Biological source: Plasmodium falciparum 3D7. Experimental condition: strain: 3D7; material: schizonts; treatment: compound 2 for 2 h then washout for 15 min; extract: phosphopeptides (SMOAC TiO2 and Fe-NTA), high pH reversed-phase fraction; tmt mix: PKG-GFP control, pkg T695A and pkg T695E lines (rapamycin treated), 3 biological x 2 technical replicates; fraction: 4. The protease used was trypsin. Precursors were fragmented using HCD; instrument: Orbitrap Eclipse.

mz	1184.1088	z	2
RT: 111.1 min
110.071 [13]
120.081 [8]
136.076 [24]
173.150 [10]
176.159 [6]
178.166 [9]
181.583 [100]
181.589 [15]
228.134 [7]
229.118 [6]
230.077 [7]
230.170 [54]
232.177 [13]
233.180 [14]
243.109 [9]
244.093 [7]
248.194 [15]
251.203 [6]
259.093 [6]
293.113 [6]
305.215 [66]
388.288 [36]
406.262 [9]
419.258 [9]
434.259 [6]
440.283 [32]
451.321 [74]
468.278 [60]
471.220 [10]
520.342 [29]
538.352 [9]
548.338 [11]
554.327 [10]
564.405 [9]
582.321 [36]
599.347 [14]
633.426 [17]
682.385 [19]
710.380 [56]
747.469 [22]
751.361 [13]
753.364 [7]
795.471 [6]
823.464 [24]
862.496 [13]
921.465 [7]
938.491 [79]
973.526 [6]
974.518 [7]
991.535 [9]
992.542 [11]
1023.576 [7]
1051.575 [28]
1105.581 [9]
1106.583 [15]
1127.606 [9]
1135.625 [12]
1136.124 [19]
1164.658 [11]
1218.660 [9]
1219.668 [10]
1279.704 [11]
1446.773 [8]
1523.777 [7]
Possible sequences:
#1 (+304.21)-YNQIDILNEDNLS(+79.97)K(+304.21): 0.99
Calculated monoisotopic mass: 2366.2016 Da | Share of listed intensity explained: 60% | Cleavages seen: 8 of 13 | Protein: Uncharacterized protein (PF3D7_1435600, Q8ILA8) | Protein positions: 1536-1549 | Organism: Plasmodium falciparum | Measured neutral mass: 2366.203 Da
Marked peaks: {"136.076": "immonium Y", "228.134": "LN internal", "229.118": "ID internal", "230.077": "DN internal", "243.109": "NQ internal", "244.093": "NE internal", "305.215": "intact tag", "440.283": "a1", "451.321": "y1", "468.278": "b1", "471.220": "NQID internal", "520.342": "y2-H3PO4", "554.327": "a2", "582.321": "b2", "633.426": "y3-H3PO4", "682.385": "a3", "710.380": "b3", "747.469": "y4-H3PO4", "795.471": "a4", "823.464": "b4", "862.496": "y5-H3PO4", "921.465": "b5-NH3", "938.491": "b5", "991.535": "y6-H3PO4", "992.542": "y6-H3PO4 13C", "1023.576": "a6", "1051.575": "b6", "1105.581": "y7-H3PO4", "1164.658": "b7", "1218.660": "y8-H3PO4", "1219.668": "y8-H3PO4 13C", "1446.773": "y10-H3PO4"}